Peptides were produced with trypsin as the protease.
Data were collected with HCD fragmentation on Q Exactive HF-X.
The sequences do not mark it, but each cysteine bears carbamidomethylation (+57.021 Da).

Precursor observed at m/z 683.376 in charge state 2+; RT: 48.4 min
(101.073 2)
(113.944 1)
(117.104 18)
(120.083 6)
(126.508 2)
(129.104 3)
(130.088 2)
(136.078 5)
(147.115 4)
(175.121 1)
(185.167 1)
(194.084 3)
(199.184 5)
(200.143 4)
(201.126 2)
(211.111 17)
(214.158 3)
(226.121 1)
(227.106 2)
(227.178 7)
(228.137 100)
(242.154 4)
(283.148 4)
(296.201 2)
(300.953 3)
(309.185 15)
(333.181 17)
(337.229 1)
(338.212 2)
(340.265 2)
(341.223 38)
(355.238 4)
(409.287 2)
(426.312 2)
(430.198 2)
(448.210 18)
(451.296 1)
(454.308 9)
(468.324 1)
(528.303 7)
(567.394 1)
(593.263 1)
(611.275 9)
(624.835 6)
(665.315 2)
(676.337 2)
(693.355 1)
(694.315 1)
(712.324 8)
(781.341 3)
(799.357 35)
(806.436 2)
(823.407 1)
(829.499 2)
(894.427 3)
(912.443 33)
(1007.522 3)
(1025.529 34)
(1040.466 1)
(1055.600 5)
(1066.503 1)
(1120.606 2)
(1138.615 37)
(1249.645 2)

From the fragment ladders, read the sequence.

Precursor (2+) at m/z 683.376: neutral mass 1364.737 Da.

y ions: C-terminus first, starting mass water plus a proton (19.018):
y1 147.115: +128.097 = K
y(n) 333.181: +186.066 = tentatively W, or A + D, or E + G, order unknown
y(n) 448.210: +115.029 = maybe D
y(n) 611.275: +163.065 = Y
y(n) 712.324: +101.049 = T
y(n) 799.357: +87.033 = S
y(n) 912.443: +113.086 = L/I
y(n) 1025.529: +113.086 = L/I
y(n) 1138.615: +113.086 = L/I
What remains between the final y ion and the whole peptide (MH+)? 227.13 = tentatively A + R, or L/I + N, or Q + V, order unknown

The b series is read from the N-terminus and starts from a proton (1.007):
b2 228.137: +227.130 = tentatively A + R, or L/I + N, or Q + V, order unknown
b3 341.223: +113.086 = L/I
b4 454.308: +113.085 = L/I
b5 567.394: +113.086 = L/I

Together the steps give {227.130}LLLSTY{115.029}{186.066}K, with each open stretch written as its mass. L is written for L/I.

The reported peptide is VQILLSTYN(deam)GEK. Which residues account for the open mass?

VQ weighs 227.127, for the gap of 227.130.
N(deam) weighs 115.027, for the gap of 115.029.
GE weighs 186.064, for the gap of 186.066.
The peptide's calculated mass is 1364.719 Da.

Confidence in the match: firm, 99%
Labelled peaks: 101.073 -> immonium Q; 129.104 -> y1-H2O; 130.088 -> y1-NH3; 136.078 -> immonium Y; 147.115 -> y1; 199.184 -> int IL-CO; 200.143 -> a2; 201.126 -> int LS; 211.111 -> b2-NH3; 214.158 -> int QI-CO; 227.178 -> int IL; 228.137 -> b2; 242.154 -> int QI; 333.181 -> y3; 340.265 -> int ILL; 341.223 -> b3; 355.238 -> int QIL; 426.312 -> a4; 430.198 -> y4-H2O; 448.210 -> y4; 454.308 -> b4; 468.324 -> int QILL; 567.394 -> b5; 593.263 -> y5-H2O; 611.275 -> y5; 624.835 -> y11-H2O^2+; 694.315 -> y6-H2O; 712.324 -> y6; 781.341 -> y7-H2O; 799.357 -> y7; 894.427 -> y8-H2O; 912.443 -> y8; 1007.522 -> y9-H2O; 1025.529 -> y9; 1120.606 -> y10-H2O; 1138.615 -> y10; 1249.645 -> y11-NH3